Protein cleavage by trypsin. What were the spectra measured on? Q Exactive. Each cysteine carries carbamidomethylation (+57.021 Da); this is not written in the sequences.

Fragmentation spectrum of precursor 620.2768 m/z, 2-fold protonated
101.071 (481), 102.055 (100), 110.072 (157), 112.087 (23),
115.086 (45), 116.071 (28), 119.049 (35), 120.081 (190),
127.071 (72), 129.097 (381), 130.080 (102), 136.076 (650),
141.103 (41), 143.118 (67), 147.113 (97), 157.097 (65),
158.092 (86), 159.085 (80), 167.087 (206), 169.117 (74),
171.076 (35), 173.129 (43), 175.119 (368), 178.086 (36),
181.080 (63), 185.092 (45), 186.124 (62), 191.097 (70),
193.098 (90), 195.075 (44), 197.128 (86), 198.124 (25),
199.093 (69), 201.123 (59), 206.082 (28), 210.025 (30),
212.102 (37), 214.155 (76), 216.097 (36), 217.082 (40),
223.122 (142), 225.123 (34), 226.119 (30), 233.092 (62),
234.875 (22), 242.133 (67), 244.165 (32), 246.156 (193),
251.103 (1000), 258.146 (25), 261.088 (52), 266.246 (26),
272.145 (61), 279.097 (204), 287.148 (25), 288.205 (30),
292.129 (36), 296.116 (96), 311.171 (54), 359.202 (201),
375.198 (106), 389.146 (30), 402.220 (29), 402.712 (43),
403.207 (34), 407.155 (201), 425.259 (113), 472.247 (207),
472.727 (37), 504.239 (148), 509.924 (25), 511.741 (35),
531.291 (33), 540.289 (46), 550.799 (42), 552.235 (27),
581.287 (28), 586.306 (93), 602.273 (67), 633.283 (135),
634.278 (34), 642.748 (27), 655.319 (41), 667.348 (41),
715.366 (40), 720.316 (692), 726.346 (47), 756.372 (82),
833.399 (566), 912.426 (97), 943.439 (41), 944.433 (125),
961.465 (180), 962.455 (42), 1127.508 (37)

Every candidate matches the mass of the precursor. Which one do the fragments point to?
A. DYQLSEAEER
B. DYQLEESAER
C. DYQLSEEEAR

Which one? C, DYQLSEEEAR. The matched b and y ions number 8 for A, 7 for B and 10 for C.

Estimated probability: 0.99
Ions assigned: 101.071 is immonium Q | 102.055 is immonium E | 112.087 is immonium R-NH3 | 136.076 is immonium Y | 158.092 is y1-NH3 | 173.129 is int(LS-CO) | 175.119 is y1 | 201.123 is int(LS) | 217.082 is int(SE) | 246.156 is y2 | 251.103 is a2 | 261.088 is b2-H2O | 279.097 is b2 | 292.129 is int(YQ) | 375.198 is y3 | 389.146 is b3-H2O | 407.155 is b3 | 504.239 is y4 | 633.283 is y5 | 720.316 is y6 | 833.399 is y7 | 943.439 is y8-H2O | 944.433 is y8-NH3 | 961.465 is y8